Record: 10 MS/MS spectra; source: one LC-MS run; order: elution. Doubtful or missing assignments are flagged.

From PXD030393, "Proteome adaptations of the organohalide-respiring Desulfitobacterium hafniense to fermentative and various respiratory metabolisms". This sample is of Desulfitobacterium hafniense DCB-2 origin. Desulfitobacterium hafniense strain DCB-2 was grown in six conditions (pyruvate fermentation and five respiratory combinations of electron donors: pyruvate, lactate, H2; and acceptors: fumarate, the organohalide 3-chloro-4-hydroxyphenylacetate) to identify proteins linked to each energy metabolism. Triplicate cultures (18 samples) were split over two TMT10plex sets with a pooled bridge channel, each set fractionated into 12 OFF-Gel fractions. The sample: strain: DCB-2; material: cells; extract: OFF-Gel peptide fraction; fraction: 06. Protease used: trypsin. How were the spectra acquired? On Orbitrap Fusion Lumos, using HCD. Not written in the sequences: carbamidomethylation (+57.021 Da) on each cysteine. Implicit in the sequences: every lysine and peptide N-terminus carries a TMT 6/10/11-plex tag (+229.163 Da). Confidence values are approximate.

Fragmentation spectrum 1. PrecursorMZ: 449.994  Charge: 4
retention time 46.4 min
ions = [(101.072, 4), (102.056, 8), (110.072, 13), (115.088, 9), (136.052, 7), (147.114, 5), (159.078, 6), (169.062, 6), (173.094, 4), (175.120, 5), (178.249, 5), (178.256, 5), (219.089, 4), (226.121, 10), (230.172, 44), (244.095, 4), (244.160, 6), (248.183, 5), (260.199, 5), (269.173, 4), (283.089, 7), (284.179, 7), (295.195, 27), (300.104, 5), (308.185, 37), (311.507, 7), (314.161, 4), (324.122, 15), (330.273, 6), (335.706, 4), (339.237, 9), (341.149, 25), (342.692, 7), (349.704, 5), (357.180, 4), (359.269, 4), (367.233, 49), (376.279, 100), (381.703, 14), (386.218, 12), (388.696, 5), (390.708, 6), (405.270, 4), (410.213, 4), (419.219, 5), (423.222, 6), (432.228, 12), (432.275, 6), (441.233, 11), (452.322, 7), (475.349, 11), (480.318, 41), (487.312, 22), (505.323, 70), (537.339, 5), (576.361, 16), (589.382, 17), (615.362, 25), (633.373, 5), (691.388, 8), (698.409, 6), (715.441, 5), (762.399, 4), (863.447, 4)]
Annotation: 101.072 (imm. Q), 102.056 (imm. E), 110.072 (imm. H), 226.121 (internal-PQ), 230.172 (cleaved tag), 244.095 (internal-QD), 244.160 (y2-H2O++), 308.185 (b3-H2O++), 339.237 (a1+), 341.149 (internal-PQD), 367.233 (b1+), 376.279 (y1+), 381.703 (b4-H2O++), 390.708 (b4++), 432.228 (b5-H2O++), 441.233 (b5++), 452.322 (a2+), 480.318 (b2+), 487.312 (y2-H2O+), 505.323 (y2+), 576.361 (y3+), 615.362 (b3-H2O+), 633.373 (b3+), 691.388 (y4+), 762.399 (b4-H2O+), 863.447 (b5-H2O+)
Proposed sequence: HIH(+15.99)M(+15.99)TPQDAEK (good)

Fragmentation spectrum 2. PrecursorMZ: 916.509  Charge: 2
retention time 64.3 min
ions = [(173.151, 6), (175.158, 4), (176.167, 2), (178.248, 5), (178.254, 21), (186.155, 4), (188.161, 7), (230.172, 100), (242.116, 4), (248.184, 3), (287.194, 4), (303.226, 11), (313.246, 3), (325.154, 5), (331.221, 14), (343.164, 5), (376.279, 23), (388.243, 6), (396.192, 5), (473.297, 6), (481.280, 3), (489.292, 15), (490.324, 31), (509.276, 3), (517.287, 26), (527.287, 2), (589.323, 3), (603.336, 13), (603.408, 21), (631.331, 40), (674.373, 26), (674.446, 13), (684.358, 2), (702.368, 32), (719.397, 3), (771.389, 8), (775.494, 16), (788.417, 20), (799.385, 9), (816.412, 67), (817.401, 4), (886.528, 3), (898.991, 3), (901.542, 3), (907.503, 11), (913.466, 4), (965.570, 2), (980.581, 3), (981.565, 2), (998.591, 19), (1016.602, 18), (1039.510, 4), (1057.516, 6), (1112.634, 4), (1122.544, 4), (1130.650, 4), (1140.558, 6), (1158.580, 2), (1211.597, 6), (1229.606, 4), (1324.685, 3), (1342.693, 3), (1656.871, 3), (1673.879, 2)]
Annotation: 230.172 (cleaved tag), 242.116 (internal-P(+15.99)Q), 303.226 (a1+), 325.154 (internal-P(+15.99)QT-H2O), 331.221 (b1+), 343.164 (internal-P(+15.99)QT), 376.279 (y1+), 388.243 (b2+), 473.297 (y2-NH3+), 489.292 (a3+), 490.324 (y2+), 517.287 (b3+), 527.287 (internal-P(+15.99)QTAL), 603.336 (a4+), 603.408 (y3+), 631.331 (b4+), 674.373 (a5+), 674.446 (y4+), 684.358 (b5-H2O+), 702.368 (b5+), 775.494 (y5+), 788.417 (a6+), 799.385 (b6-NH3+), 816.412 (b6+), 886.528 (y6-NH3+), 907.503 (parent-H2O++), 998.591 (y7-H2O+), 1016.602 (y7+), 1039.510 (b8-H2O+), 1057.516 (b8+), 1112.634 (y8-H2O+), 1130.650 (y8+), 1140.558 (b9-H2O+), 1158.580 (b9+), 1211.597 (b10-H2O+), 1229.606 (b10+), 1324.685 (b11-H2O+), 1342.693 (b11+)
Proposed sequence: TGENANP(+15.99)QTALNK (fair)

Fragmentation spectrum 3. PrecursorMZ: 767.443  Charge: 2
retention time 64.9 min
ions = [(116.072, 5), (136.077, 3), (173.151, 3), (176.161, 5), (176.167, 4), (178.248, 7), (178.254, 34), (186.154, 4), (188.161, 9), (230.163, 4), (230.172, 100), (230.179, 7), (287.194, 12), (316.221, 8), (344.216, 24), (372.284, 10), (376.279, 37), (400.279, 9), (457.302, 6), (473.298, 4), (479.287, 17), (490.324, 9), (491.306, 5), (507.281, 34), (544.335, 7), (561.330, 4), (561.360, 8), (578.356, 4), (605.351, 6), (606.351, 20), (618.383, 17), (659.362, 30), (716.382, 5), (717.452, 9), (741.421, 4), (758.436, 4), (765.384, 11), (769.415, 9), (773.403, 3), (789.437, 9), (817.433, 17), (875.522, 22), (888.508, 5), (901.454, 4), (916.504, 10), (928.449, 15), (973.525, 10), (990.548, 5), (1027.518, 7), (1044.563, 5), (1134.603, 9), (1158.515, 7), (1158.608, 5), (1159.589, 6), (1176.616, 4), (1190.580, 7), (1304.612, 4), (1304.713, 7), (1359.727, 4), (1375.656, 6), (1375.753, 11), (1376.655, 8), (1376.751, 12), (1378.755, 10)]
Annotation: 230.172 (cleaved tag), 287.194 (b1+), 372.284 (a2+), 376.279 (y1+), 400.279 (b2+), 457.302 (b3+), 473.298 (y2-NH3+), 490.324 (y2+), 544.335 (b4+), 561.360 (y3+), 618.383 (y4+), 659.362 (b5+), 716.382 (b6+), 717.452 (y5+), 758.436 (parent-H2O++), 789.437 (a7+), 817.433 (b7+), 875.522 (y7+), 888.508 (a8+), 916.504 (b8+), 973.525 (b9+), 990.548 (y8+), 1044.563 (b10+), 1134.603 (y10+), 1158.608 (b11+)
Proposed sequence: GLGSDGTVGANK (firm)

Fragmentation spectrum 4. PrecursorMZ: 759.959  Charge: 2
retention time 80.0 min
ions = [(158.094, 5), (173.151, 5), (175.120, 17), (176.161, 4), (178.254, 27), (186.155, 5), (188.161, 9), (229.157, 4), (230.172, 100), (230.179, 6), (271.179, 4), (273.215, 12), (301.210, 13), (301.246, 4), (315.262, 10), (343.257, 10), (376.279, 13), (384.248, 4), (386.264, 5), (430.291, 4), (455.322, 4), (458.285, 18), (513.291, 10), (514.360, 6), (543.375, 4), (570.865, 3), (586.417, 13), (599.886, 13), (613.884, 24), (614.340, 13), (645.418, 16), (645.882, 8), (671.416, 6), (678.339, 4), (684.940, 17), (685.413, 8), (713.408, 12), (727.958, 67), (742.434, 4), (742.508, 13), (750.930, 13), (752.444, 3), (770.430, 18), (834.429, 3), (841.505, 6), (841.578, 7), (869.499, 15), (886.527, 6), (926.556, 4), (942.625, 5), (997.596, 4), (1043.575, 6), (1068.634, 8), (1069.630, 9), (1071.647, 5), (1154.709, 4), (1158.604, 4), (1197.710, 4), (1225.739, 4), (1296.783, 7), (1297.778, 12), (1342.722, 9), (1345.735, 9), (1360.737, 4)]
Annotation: 229.157 (y2+), 230.172 (cleaved tag), 273.215 (a1+), 301.210 (b1+), 384.248 (b2-CH4SO+), 513.291 (b3-CH4SO+), 586.417 (y3+), 614.340 (b4-CH4SO+), 645.882 (b8++), 678.339 (b4+), 713.408 (b5-CH4SO+), 727.958 (parent-CH4SO++), 742.508 (y5+), 770.430 (b6-CH4SO+), 834.429 (b6+), 841.578 (y6+), 869.499 (b7-CH4SO+), 942.625 (y7+), 1154.709 (y9-CH4SO+)
Proposed sequence: AM(+15.99)ETVGVKPL (good)

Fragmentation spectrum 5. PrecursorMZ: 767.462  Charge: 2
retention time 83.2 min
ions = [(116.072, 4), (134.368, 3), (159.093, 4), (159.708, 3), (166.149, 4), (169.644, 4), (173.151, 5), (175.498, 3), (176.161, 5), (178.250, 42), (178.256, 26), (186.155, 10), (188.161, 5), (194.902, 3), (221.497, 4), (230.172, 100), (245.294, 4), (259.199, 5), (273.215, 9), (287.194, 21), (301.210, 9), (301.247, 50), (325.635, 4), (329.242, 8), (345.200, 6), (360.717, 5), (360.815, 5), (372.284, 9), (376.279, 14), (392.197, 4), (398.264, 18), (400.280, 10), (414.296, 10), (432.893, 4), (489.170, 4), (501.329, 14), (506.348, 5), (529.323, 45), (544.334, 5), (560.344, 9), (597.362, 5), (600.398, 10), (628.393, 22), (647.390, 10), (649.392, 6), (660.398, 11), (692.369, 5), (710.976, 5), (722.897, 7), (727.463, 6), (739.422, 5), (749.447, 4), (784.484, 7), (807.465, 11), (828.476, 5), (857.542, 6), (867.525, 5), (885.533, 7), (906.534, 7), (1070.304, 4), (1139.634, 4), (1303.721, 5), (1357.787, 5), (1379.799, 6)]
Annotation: 159.093 (imm. W), 230.172 (cleaved tag), 259.199 (a1+), 287.194 (b1+), 372.284 (a2+), 376.279 (y1+), 400.280 (b2+), 501.329 (a3+), 529.323 (b3+), 560.344 (y2-H2O+), 600.398 (a4+), 628.393 (b4+), 649.392 (y3+), 727.463 (b5+), 784.484 (b6+), 807.465 (y5+), 857.542 (a7+), 867.525 (b7-H2O+), 885.533 (b7+), 906.534 (y6+)
Proposed sequence: GIEVVGTAW(+15.99)K (fair)

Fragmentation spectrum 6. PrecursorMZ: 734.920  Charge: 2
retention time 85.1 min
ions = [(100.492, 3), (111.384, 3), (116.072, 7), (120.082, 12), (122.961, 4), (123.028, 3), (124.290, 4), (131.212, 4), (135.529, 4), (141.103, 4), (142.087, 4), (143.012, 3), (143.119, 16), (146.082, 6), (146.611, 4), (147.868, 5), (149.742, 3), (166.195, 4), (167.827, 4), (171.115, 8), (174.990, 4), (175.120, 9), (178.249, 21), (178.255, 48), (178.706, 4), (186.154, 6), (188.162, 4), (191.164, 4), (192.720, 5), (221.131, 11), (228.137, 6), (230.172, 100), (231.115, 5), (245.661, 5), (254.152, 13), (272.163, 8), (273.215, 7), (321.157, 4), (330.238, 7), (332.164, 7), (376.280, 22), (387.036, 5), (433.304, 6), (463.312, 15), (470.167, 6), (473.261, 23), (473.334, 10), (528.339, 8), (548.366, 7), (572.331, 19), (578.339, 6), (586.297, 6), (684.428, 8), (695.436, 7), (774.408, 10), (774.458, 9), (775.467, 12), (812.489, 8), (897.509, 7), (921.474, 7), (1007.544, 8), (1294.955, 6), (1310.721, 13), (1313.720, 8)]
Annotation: 120.082 (imm. F), 230.172 (cleaved tag), 330.238 (a1+), 376.280 (y1+), 473.261 (b2+), 548.366 (y3+), 572.331 (b3+), 695.436 (y4+), 774.408 (b4+), 897.509 (y5+), 921.474 (b5+)
Proposed sequence: QDVW(+15.99)FATK (good)

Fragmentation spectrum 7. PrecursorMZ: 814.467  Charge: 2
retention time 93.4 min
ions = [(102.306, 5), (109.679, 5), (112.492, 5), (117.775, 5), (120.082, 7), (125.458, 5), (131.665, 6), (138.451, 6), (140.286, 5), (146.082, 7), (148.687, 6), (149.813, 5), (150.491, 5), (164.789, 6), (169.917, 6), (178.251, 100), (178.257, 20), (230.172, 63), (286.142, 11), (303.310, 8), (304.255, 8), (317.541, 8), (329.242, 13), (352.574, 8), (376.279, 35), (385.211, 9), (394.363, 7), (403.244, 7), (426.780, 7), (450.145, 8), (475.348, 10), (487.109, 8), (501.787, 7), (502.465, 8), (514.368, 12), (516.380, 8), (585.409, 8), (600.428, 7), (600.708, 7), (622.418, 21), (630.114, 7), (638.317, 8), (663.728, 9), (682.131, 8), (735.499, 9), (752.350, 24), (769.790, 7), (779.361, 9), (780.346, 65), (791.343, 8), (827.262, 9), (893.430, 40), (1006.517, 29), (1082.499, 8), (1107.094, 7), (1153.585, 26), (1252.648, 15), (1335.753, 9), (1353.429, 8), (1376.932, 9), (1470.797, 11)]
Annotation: 120.082 (imm. F), 230.172 (cleaved tag), 376.279 (y1+), 475.348 (y2+), 622.418 (y3+), 735.499 (y4+), 752.350 (a5+), 780.346 (b5+), 893.430 (b6+), 1006.517 (b7+), 1153.585 (b8+), 1252.648 (b9+)
Proposed sequence: M(+31.99)NSGEILFVK (good)

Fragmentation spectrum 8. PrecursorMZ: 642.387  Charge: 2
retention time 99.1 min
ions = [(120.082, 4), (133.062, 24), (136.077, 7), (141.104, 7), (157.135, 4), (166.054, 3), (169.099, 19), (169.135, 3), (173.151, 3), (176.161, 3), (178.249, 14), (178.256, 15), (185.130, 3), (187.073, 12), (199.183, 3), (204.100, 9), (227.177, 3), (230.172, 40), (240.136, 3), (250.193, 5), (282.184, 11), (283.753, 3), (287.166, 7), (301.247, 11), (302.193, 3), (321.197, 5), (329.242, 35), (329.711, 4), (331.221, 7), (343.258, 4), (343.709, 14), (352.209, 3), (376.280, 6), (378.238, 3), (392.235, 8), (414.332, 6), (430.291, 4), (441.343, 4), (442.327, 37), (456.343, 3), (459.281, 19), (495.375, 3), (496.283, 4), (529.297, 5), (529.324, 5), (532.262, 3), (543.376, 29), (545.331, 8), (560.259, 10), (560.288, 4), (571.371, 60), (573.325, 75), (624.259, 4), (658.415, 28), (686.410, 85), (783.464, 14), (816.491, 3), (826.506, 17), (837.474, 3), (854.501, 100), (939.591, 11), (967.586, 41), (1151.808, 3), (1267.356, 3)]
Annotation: 133.062 (y1+), 141.104 (internal-PA-CO), 157.135 (internal-AL-CO), 169.099 (internal-PA), 185.130 (internal-AL), 187.073 (y2-NH3+), 199.183 (internal-LL-CO), 204.100 (y2+), 227.177 (internal-LL), 230.172 (cleaved tag), 282.184 (internal-LPA), 331.221 (b1+), 459.281 (b2+), 545.331 (a3+), 573.325 (b3+), 658.415 (a4+), 686.410 (b4+), 783.464 (b5+), 826.506 (a6+), 837.474 (b6-NH3+), 854.501 (b6+), 939.591 (a7+), 967.586 (b7+)
Proposed sequence: TQNLPALLAN (firm)

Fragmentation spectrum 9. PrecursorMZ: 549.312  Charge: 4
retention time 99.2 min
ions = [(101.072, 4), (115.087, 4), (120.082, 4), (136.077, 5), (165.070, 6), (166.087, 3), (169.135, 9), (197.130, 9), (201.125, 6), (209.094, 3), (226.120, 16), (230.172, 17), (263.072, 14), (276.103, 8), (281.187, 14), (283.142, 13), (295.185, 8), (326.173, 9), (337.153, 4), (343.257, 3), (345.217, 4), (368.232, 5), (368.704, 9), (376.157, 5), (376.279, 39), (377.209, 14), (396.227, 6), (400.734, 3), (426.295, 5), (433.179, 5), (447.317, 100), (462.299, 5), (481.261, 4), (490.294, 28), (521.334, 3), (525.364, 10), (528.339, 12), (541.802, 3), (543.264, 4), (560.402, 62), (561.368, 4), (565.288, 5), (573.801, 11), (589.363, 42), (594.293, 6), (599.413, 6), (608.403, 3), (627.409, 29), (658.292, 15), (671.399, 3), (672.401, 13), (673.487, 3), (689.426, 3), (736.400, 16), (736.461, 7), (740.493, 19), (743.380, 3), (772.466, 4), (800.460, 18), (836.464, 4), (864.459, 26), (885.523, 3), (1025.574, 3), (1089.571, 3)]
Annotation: 101.072 (imm. Q), 230.172 (cleaved tag), 283.142 (internal-PQG), 376.157 (internal-LM(+15.99)D), 376.279 (y1+), 396.227 (internal-PQGL), 433.179 (internal-GLM(+15.99)D), 447.317 (y2+), 543.264 (internal-PQGLM(+15.99)), 560.402 (y3+), 658.292 (internal-PQGLM(+15.99)D), 673.487 (y4+), 736.400 (b4+), 836.464 (y13-NH3++), 864.459 (b5+), 1089.571 (b7+)
Proposed sequence: M(+31.99)LVMQPQGLM(+15.99)DIIAK (tentative); alternatively MLVM(+31.99)QPQGLM(+15.99)DIIAK (speculative)
The doubt is over which residue is modified.

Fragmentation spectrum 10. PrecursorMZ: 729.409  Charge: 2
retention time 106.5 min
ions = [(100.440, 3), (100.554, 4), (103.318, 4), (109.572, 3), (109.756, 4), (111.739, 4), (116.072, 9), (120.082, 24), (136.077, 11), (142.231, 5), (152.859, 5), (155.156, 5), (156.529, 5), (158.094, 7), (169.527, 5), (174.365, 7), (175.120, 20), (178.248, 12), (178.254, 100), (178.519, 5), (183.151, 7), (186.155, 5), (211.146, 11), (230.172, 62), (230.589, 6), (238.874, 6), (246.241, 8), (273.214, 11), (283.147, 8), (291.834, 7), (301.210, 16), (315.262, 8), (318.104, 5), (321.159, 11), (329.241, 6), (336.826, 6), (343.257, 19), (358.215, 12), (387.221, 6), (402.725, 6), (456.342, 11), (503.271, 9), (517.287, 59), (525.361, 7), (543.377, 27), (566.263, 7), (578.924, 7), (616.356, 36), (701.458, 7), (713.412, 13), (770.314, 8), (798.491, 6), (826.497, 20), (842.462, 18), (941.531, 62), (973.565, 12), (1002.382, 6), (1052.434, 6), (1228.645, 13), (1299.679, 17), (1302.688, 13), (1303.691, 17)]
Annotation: 120.082 (imm. F), 136.077 (imm. Y), 158.094 (y1-NH3+), 175.120 (y1+), 230.172 (cleaved tag), 273.214 (a1+), 301.210 (b1+), 321.159 (y2-NH3+), 358.215 (internal-PLF), 517.287 (b3+), 616.356 (b4+), 713.412 (b5+), 826.497 (b6+), 842.462 (y6+), 941.531 (y7+), 973.565 (b7+)
Proposed sequence: ATDVPLFFYR (firm)